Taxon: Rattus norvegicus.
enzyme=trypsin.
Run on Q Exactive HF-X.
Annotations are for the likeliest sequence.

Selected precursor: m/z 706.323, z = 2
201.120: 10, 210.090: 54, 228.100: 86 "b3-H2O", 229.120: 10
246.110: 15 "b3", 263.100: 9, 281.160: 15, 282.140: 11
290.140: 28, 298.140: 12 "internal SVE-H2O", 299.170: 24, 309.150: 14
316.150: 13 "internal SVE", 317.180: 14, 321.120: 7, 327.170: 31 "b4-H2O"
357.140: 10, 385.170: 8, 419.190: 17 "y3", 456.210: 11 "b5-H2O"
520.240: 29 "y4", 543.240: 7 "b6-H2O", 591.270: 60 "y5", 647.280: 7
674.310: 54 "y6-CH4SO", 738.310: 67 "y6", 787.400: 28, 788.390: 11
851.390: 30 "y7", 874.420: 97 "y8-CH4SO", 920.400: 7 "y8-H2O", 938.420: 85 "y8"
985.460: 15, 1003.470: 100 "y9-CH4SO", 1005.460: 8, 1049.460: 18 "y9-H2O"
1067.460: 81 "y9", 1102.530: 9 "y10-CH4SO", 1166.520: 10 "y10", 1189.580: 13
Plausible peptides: {"GTSVESIM(+15.99)ATEDR": "99%"}
Elemental formula: C55H94N16O25S | Calculated mass: 1410.6297 Da | Bond coverage: 8 of 12 | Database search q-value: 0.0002 | Protein: Carbamoyl-phosphate synthase [ammonia], mitochondrial (Cps1, P07756) | Measured neutral mass: 1410.631 Da | Residues whose order the peaks leave open: G1-S3, E11-R13